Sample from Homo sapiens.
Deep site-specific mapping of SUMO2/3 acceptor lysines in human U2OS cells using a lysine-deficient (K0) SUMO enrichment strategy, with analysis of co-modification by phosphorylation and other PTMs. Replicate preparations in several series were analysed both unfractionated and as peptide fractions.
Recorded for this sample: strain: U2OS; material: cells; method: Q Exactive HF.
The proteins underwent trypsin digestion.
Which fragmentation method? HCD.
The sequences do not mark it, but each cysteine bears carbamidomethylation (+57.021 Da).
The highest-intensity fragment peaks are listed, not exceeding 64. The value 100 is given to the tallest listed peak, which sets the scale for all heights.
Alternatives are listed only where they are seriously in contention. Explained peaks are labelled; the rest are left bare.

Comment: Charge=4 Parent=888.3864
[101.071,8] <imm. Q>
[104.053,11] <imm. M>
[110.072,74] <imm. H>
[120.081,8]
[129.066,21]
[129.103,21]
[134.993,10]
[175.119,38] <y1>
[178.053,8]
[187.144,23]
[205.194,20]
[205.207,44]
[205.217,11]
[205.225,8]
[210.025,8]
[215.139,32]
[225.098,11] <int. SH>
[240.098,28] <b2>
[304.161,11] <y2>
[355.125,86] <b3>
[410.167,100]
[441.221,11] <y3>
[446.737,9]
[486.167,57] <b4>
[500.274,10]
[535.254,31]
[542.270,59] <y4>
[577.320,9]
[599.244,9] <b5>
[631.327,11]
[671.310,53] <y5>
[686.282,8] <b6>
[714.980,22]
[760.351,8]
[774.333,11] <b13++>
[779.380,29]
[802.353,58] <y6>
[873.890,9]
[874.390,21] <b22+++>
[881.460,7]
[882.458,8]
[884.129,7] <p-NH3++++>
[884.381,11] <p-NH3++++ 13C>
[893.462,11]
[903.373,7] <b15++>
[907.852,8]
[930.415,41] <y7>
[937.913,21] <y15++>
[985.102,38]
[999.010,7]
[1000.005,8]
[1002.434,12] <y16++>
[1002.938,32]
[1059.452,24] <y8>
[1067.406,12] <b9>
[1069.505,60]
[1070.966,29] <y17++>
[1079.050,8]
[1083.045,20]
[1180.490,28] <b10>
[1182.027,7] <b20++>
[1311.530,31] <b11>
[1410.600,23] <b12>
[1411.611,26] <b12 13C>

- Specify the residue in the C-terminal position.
  It is arginine (R).

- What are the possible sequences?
  [-17.0265]-QQDMISHDELMVHEETVKNDEEQMETHER - very high

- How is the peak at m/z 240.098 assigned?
  Ion b2 is the peak at m/z 240.098: the first 2 residues (QQ), charge 1+.